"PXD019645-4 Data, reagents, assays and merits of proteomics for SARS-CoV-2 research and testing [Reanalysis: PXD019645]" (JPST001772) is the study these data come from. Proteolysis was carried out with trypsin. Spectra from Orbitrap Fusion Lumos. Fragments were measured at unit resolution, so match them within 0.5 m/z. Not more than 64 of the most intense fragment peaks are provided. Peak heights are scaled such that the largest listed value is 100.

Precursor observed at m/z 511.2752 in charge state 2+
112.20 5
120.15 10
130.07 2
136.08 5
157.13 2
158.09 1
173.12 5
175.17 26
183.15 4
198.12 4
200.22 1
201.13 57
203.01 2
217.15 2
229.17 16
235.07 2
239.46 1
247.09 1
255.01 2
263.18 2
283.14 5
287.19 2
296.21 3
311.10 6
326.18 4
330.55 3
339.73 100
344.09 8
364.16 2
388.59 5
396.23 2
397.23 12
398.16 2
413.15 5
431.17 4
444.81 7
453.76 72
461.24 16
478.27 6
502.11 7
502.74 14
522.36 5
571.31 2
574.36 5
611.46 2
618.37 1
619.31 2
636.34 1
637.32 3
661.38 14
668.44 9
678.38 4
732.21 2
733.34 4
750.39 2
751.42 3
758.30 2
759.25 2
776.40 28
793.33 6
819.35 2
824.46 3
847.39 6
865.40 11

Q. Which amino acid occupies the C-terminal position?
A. R, arginine.

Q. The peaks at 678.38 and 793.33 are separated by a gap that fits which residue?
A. The residue matching the gap of 114.95 is aspartate (D), residue mass 115.03.

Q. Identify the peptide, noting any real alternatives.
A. DLDSIFRR
ID confidence: 0.99

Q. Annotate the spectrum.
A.
120.15,immonium F
175.17,y1
201.13,a2
229.17,b2
296.21,y4++
326.18,b3-H2O
339.73,y5++
344.09,b3
397.23,y6++
413.15,b4-H2O
431.17,b4
453.76,y7++
461.24,y3-NH3
478.27,y3
574.36,y4-NH3
661.38,y5-NH3
678.38,y5
776.40,y6-NH3
793.33,y6
847.39,b7

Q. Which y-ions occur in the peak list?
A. y1, y3, y4, y5, y6 and y7.